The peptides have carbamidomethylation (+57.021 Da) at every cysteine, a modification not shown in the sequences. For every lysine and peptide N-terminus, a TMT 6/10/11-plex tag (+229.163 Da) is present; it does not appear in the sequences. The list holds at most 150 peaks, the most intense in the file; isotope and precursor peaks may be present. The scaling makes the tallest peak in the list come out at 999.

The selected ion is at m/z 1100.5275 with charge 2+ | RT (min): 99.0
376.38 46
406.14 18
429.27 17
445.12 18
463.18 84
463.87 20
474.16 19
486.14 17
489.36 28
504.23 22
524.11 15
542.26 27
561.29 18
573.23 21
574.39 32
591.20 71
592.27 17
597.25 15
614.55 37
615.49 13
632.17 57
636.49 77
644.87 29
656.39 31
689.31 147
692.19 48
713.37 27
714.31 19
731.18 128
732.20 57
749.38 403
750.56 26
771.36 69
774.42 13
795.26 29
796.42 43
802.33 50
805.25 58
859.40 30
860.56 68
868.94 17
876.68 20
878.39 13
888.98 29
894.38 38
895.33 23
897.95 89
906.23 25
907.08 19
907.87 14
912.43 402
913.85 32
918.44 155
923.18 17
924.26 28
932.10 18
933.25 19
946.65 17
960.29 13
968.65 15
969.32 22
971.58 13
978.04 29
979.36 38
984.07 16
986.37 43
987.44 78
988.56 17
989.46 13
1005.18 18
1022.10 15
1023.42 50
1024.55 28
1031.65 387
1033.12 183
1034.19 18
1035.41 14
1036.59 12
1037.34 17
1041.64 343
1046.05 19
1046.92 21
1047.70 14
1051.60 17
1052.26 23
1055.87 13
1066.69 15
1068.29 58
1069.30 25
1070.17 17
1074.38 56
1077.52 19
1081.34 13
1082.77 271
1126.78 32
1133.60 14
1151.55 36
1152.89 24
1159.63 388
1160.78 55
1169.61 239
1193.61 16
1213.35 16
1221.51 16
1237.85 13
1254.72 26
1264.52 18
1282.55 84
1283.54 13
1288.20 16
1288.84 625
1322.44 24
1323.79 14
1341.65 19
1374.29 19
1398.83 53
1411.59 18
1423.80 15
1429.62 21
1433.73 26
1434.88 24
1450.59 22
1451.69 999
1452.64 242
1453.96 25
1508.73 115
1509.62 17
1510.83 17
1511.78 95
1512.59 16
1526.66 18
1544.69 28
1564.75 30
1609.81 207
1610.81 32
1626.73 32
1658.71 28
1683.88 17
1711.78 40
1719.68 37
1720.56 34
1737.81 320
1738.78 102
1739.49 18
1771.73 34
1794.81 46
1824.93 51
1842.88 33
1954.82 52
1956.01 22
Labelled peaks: y4 (463.18), y5 +Q (591.20), y6 +T (692.19), y7 +G (749.38), y8 +Y (912.43), y9 +E (1041.64), y10 +Q (1169.61), y11 +L (1282.55), y12 +F (1429.62), y13 +D (1544.69), y14 +N (1658.71), y15 +L (1771.73), b3 +AQL (542.26), b4 +N (656.39), b5 +D (771.36), b6 +F (918.44), b7 +L (1031.65), b8 +Q (1159.63), b9 +E (1288.84), b10 +Y (1451.69), b11 +G (1508.73), b12 +T (1609.81), b13 +Q (1737.81), b14 +G (1794.81), b15 +C (1954.82), y5-H2O (573.23), y7-H2O (731.18), y8-H2O (894.38), y9-H2O (1023.42), y10-H2O (1151.55), b10-H2O (1433.73), y5 M+1 (592.27), y7 M+1 (750.56), b8 M+1 (1160.78), y11 M+1 (1283.54), b10-H2O M+1 (1434.88), b10 M+1 (1452.64), b11 M+1 (1509.62), b12 M+1 (1610.81), b13 M+1 (1738.78), b15 M+1 (1956.01)
Plausible peptides:
1) AQLNDFLQEYGTQGCQV	0.99
Modified residues: only the fixed ones | Calculated monoisotopic mass: 2199.0469 Da | Precursor error: -2.9 ppm | Intensity explained: 64% | Cleavages seen: 14 of 16 | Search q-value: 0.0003 | Neutral mass: 2199.040 Da

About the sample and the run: The sample derives from Homo sapiens. Protease: trypsin. Peptides were fragmented with CID and the spectra were recorded on Orbitrap Fusion Lumos. Fragment masses are of low resolution, good to about 0.5 m/z.